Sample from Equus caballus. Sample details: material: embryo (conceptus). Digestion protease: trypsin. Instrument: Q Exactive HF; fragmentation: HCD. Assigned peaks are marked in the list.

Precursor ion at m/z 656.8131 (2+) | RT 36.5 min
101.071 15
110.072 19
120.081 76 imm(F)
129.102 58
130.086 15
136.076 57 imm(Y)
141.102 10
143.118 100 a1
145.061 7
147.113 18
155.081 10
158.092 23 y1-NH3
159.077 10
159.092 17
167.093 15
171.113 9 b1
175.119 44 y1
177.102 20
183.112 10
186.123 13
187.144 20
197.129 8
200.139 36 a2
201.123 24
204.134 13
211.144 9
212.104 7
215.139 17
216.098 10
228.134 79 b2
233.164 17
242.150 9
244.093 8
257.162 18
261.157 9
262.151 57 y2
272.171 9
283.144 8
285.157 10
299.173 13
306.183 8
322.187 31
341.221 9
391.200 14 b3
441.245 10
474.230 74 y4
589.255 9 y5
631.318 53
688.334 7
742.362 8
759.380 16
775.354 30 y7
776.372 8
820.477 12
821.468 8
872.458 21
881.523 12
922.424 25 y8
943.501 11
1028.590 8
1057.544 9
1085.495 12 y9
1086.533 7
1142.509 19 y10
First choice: (+57.02)-LGYFSVDPDSR [very likely]
Mods: carbamidomethylation on the N-terminus
Monoisotopic mass: 1311.6095 Da
Bond coverage: 8 of 10
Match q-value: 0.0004
Protein match: Glutamine--tRNA ligase (QARS1, F6WN90)
Position in protein: 717-727
Protein's organism: Equus caballus
Residues whose order the peaks leave open: S5-V6, P8-D9